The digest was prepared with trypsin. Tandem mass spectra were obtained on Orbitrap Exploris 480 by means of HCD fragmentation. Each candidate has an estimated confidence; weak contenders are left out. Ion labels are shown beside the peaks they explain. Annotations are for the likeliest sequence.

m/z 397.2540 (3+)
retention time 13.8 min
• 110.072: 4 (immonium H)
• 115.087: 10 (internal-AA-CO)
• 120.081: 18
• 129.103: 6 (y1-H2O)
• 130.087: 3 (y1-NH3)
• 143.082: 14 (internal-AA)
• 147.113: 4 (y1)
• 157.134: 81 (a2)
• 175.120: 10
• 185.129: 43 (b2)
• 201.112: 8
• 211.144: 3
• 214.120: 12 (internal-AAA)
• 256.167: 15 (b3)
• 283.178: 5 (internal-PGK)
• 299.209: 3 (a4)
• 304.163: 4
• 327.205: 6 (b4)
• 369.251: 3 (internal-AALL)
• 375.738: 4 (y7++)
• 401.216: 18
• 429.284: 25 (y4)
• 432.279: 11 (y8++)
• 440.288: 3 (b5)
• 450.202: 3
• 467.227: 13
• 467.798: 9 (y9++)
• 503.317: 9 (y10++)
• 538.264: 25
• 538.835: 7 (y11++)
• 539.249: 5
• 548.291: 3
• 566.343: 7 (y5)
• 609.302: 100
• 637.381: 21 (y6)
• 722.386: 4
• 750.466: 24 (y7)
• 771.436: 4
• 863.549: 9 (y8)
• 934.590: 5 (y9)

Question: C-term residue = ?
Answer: Lysine [K].

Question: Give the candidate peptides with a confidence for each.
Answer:
1. IAAALLAHPGKK (confidence 0.99)

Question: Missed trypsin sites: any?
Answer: 1 (after K11).

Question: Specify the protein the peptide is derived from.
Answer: Alcohol dehydrogenase (C3Y92_16320, A0A4V0YR64, Solidesulfovibrio carbinolicus), residues 120 to 131.